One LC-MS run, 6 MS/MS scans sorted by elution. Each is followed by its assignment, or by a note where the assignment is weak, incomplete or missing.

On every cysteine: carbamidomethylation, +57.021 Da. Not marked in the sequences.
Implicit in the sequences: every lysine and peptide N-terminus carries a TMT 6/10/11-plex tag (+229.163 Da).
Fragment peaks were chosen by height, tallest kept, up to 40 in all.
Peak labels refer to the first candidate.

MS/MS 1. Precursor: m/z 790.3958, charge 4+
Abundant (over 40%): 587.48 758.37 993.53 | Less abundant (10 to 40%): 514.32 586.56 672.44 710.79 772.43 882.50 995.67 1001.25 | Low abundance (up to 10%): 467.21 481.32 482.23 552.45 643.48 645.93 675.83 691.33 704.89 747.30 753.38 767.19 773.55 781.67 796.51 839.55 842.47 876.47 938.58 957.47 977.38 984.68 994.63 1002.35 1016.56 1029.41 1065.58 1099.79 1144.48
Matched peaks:
587.48: b7++
993.53: y17++
710.79: b16+++
882.50: b20+++
672.44: b15+++
772.43: y6+
514.32: y4+
995.67: b23+++
1144.48: y9+
773.55: y6+ M+1
643.48: y5+
1099.79: y19++
481.32: b5++
1065.58: b16++
1029.41: y8+
Best match: VSMGKPDPLRDSGTDDQEEEPLER
P(correct): 90%
Other contenders: none in contention
Mods: only the fixed ones; Protein's organism: Homo sapiens; Stretches of unproven order: V1-K5, P6-D7, P8-D15, Q17-E18, P21-E23

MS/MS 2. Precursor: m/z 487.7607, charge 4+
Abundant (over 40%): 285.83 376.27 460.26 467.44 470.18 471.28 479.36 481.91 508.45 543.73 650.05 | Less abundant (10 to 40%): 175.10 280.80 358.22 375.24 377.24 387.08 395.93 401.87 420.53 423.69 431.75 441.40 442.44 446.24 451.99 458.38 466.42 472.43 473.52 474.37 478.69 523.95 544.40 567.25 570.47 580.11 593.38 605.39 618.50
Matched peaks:
376.27: y1+
543.73: y8++
467.44: b6++
508.45: y7++
523.95: b7++
358.22: y1-H2O+
473.52: y2+
377.24: y1+ M+1
451.99: y6++
458.38: b2+
570.47: y3+
605.39: b3+
Best match: DLFEQALDGCPPK
P(correct): 99%
Other contenders: none in contention
Mods: only the fixed ones; Protein's organism: Homo sapiens; Stretches of unproven order: D1-L2, E4-Q5, D8-C10

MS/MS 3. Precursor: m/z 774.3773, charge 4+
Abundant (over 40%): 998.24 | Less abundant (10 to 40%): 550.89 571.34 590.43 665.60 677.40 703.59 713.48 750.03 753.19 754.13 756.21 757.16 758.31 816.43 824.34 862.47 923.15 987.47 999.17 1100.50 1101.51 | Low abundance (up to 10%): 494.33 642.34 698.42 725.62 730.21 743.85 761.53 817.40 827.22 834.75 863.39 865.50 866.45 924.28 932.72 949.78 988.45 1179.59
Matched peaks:
998.24: y19++
590.43: b4+ or y11++
1100.50: b8+
550.89: b8++
753.19: b5+
1101.51: b8+ M+1
703.59: y13++
987.47: b7+
824.34: b6+
754.13: b5+ M+1
571.34: y5+
862.47: y8+
494.33: b7++
642.34: y6+
988.45: b7+ M+1
863.39: y8+ M+1
Best match: GGMDYAYIPPPGLQPEPGYGYAPNQGR
P(correct): 90%
Other contenders: none in contention
Mods: only the fixed ones; Protein's organism: Homo sapiens; Stretches of unproven order: G1-Y5, P9-Q14, P15-Y19, G20-Y21, P23-R27

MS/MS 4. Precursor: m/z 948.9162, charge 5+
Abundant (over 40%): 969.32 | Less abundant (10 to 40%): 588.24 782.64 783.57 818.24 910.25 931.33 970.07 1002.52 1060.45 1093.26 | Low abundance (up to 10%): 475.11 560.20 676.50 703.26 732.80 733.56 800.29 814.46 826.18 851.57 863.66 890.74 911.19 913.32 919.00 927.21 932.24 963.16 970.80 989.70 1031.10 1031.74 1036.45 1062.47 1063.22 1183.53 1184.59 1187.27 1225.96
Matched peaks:
969.32: y22+++
782.64: b12++
1093.26: y26+++
733.56: y2+
1183.53: b8+
1225.96: y20++
1031.10: y24+++
1184.59: b8+ M+1
863.66: y12++
1036.45: b7+
Best match: SAFQEEDFPALVSSVPKPGTAPTSLVSAWNSSSSSKK
P(correct): 90%
Other contenders: none in contention
Mods: only the fixed ones; Protein's organism: Homo sapiens; Stretches of unproven order: S1-D7, P9-L11, S14-V15, P16-K17, P18-L25, V26-S35

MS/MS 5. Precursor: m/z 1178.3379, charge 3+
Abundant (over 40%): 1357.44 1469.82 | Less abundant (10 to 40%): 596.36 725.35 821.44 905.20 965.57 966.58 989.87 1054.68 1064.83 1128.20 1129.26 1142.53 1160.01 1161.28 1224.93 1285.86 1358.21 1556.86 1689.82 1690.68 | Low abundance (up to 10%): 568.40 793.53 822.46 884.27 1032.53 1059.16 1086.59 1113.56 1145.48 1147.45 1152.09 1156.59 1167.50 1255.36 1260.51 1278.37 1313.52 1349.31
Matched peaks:
965.57: y10+
905.20: y24+++
966.58: y10+ M+1
989.87: y17++
821.44: b6+
596.36: b4+
822.46: b6+ M+1
1086.59: b9+
568.40: a4+
793.53: a6+
Best match: LGPVPQPPAPQDEPVFAQLKPVLGAANPAR
P(correct): 60%
Other contenders: none in contention

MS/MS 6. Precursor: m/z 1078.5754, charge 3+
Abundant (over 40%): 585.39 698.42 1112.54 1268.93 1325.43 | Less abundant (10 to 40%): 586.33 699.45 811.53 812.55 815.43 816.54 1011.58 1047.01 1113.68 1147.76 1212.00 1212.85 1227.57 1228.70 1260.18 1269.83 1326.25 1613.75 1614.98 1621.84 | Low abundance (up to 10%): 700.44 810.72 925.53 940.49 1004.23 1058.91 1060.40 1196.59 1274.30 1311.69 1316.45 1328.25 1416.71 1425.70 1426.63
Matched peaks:
1325.43: b24++
585.39: y5+
1268.93: b23++
698.42: y6+
1112.54: b9+ or b20++
1227.57: b10+
815.43: b6+
1228.70: b10+ M+1
699.45: y6+ M+1
586.33: y5+ M+1
811.53: y7+
1147.76: b21++
1011.58: y9+
816.54: b6+ M+1
1212.00: b22++
812.55: y7+ M+1
1613.75: b14+
1316.45: b24-H2O++
810.72: y15++
1004.23: y19++
940.49: y8+
1425.70: b12+
1426.63: b12+ M+1
Best match: GLTQADPSLDPTSTPVDNLAAEILPAELR
P(correct): 90%
Other contenders: none in contention
Mods: only the fixed ones; Protein's organism: Homo sapiens; Stretches of unproven order: G1-D6, P7-D10, P11-T12, S13-T14, P15-A20, P25-R29

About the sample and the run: Sample from Homo sapiens. Experimental condition: fraction: 2. The digestion used trypsin. Spectra were acquired by CID fragmentation; the instrument was Orbitrap Fusion Lumos. Fragment masses are of low resolution, good to about 0.5 m/z.